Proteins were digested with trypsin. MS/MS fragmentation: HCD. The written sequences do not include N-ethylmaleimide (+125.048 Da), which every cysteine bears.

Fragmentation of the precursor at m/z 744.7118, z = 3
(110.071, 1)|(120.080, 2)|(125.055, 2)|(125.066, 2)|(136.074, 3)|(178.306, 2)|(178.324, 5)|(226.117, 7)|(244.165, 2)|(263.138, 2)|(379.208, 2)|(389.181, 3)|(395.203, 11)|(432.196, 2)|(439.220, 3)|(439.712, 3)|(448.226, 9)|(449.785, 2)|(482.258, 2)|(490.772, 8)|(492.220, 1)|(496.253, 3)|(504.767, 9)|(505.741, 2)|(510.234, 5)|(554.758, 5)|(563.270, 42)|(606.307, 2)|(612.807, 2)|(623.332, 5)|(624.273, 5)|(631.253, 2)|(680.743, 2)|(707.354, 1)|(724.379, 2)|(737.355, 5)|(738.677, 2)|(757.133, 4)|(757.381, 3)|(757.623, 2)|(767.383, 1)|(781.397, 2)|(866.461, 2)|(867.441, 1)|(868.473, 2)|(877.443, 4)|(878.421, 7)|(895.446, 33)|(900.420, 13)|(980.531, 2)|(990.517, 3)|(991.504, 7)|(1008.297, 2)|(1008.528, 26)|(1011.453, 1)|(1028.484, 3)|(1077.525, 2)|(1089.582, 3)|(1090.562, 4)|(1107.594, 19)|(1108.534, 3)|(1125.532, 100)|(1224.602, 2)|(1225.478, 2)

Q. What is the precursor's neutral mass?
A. The calculation (m/z − 1.00728) × 3 returns 2231.114 Da.

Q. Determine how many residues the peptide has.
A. 19 amino acid residues.

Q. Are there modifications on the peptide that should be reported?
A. No modifications to list.

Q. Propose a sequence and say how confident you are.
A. QLHMITGNIVPQYLNDGYR - firm, 99%

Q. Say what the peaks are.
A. [(110.071, "imm H"), (136.074, "imm Y"), (226.117, "internal PQ"), (379.208, "b3"), (389.181, "internal PQY"), (395.203, "y3"), (439.220, "b8-H2O(2+)"), (439.712, "b8-NH3(2+)"), (448.226, "b8(2+)"), (492.220, "y4-H2O"), (496.253, "b9-NH3(2+)"), (504.767, "b9(2+)"), (505.741, "y8-H2O(2+)"), (510.234, "y4"), (554.758, "y9-NH3(2+)"), (563.270, "y9(2+)"), (606.307, "b5-NH3"), (612.807, "y10(2+)"), (623.332, "b5"), (624.273, "y5"), (707.354, "b6-NH3"), (724.379, "b6"), (737.355, "y6"), (781.397, "b7"), (877.443, "b8-H2O"), (878.421, "b8-NH3"), (895.446, "b8"), (900.420, "y7"), (980.531, "a9"), (990.517, "b9-H2O"), (991.504, "b9-NH3"), (1008.528, "b9"), (1011.453, "y8-NH3"), (1028.484, "y8"), (1089.582, "b10-H2O"), (1090.562, "b10-NH3"), (1107.594, "b10"), (1125.532, "y9"), (1224.602, "y10")]

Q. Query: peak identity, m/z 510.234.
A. The annotation at m/z 510.234 is y4, which stands for the last 4 residues (DGYR), charge 1+.